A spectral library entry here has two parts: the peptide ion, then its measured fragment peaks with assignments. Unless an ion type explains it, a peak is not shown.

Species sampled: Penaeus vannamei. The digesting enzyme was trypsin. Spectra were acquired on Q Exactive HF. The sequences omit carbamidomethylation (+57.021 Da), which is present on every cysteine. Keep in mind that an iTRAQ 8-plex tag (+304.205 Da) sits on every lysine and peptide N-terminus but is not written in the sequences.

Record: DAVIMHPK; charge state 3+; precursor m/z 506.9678
m=104.053 h=12.7 (M immonium); m=110.071 h=100.0 (H immonium); m=274.688 h=16.9 (y2^2+)
m=305.209 h=10.9 (whole tag); m=343.216 h=6.6 (y3^2+); m=420.236 h=14.3 (b1)
m=451.314 h=36.1 (y1); m=491.274 h=20.2 (b2); m=548.370 h=53.4 (y2)
m=562.349 h=8.3 (a3); m=590.336 h=40.2 (b3); m=703.427 h=40.5 (b4)
m=834.467 h=19.3 (b5)
Assignment confidence: 0.99

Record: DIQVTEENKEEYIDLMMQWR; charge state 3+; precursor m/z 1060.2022
m=136.076 h=26.5 (Y immonium); m=159.092 h=22.6 (W immonium); m=175.119 h=32.1 (y1)
m=361.199 h=10.7 (y2); m=420.237 h=100.0 (b1); m=533.321 h=23.9 (b2)
m=620.294 h=11.2 (y4); m=661.381 h=36.8 (b3); m=751.339 h=11.5 (y5)
m=760.452 h=21.9 (b4); m=864.421 h=42.5 (y6); m=962.513 h=11.2 (b11^2+)
m=979.449 h=21.9 (y7); m=990.529 h=7.5 (b6); m=1030.524 h=7.6 (y13^2+)
m=1054.543 h=9.0 (precursor-17^3+); m=1092.537 h=12.2 (y8); m=1158.099 h=11.3 (b14^2+)
m=1233.618 h=7.6 (b8); m=1255.585 h=11.5 (y9); m=1384.649 h=8.5 (y10)
m=1385.646 h=9.9 (y10 isotope)
Assignment confidence: 0.99